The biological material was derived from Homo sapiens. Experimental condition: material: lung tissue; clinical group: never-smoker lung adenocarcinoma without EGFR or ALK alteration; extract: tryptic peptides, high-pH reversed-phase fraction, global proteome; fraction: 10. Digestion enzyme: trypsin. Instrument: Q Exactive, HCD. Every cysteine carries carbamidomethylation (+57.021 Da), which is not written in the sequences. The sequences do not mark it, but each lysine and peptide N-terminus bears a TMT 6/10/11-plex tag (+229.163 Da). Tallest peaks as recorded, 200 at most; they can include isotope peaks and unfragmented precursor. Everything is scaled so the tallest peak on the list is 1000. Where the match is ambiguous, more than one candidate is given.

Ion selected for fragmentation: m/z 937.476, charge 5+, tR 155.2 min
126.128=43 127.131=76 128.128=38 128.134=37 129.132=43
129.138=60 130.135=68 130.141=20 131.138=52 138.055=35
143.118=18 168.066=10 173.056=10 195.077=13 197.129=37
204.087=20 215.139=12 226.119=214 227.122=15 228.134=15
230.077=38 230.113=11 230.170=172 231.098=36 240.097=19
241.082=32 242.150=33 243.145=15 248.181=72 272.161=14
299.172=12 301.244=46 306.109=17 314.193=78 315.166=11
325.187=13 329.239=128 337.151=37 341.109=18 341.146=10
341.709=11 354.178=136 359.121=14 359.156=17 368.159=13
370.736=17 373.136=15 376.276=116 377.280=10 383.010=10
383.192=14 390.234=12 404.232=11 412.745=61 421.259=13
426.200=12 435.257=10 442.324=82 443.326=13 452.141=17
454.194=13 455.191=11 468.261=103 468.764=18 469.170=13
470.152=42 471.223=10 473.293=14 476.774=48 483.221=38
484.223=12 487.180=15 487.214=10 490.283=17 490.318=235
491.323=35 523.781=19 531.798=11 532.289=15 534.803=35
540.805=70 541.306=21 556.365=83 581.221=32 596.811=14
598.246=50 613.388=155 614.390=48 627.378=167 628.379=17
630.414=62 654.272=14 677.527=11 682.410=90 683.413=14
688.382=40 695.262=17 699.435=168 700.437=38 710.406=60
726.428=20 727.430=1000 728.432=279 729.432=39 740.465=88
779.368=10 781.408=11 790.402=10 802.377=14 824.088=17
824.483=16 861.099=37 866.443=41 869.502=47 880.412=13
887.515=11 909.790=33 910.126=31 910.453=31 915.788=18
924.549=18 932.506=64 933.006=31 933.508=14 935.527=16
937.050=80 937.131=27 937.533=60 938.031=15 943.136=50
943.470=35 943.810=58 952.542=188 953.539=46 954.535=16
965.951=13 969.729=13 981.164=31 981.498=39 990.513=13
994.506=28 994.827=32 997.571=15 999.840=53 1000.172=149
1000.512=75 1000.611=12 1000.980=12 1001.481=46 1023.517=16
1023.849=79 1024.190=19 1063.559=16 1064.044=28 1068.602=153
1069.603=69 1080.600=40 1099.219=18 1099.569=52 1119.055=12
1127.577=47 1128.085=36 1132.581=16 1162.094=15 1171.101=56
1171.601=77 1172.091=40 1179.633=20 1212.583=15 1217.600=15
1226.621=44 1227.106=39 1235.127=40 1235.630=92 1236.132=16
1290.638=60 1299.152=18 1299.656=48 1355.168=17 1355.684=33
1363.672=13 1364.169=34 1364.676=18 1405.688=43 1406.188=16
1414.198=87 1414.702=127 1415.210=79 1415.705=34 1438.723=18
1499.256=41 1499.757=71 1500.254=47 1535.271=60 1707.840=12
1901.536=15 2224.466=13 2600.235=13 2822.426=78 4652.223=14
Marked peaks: reporter ion (126.128) | reporter ion (127.131) | reporter ion (128.128) | reporter ion (128.134) | reporter ion (129.132) | reporter ion (129.138) | reporter ion (130.135) | reporter ion (130.141) | reporter ion (131.138) | internal DG (173.056) | internal IT-H2O (197.129) | internal IT (215.139) | internal PQ (226.119) | internal PQ isotope (227.122) | internal LN (228.134) | internal DGG (230.077) | whole tag (230.170) | internal TE (231.098) | internal IQ (242.150) | internal GIT (272.161) | internal GGLA (299.172) | a1 (301.244) | y3++ (314.193) | b1 (329.239) | internal TEQ-H2O (341.146) | internal PQQ (354.178) | internal EDGG (359.121) | internal TEQ (359.156) | y4++ (370.736) | internal QED (373.136) | y1 (376.276) | y1 isotope (377.280) | y5++ (435.257) | b2 (442.324) | b2 isotope (443.326) | y2-NH3 (473.293) | internal PQQE (483.221) | internal PQQE isotope (484.223) | internal TEQQ (487.214) | y6-H2O++ (490.283) | y2 (490.318) | y2 isotope (491.323) | y7++ (534.803) | b3 (556.365) | internal PQQED (598.246) | b4 (613.388) | b4 isotope (614.390) | y3 (627.378) | y3 isotope (628.379) | a5 (699.435) | a5 isotope (700.437) | b5-NH3 (710.406) | b5 (727.430) | b5 isotope (728.432) | b5 2nd isotope (729.432) | y4 (740.465) | b6 (824.483) | y5 (869.502) | a7 (924.549) | b7 (952.542) | b7 isotope (953.539) | b7 2nd isotope (954.535) | y6 (997.571) | y7 (1068.602) | y7 isotope (1069.603) | b8 (1080.600) | y8-NH3 (1179.633) | b11-H2O (1363.672) | b11-H2O isotope (1364.676) | b12 (1438.723)
Proposed peptide: VLNGNPQQEDGGLAGITEQQSGAFDRWEM(+15.99)IQAQELHNK (90%)
PTMs: oxidation on M29 | Formula: C195[13C]8H318N56[15N]2O67S | Calculated mass: 4682.3189 Da | Share of listed intensity explained: 54% | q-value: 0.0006 | Protein match: Nesprin-2 (SYNE2, Q8WXH0) | Measured neutral mass: 4682.344 Da | Order not shown by the fragments: E9-G12, L13-Q31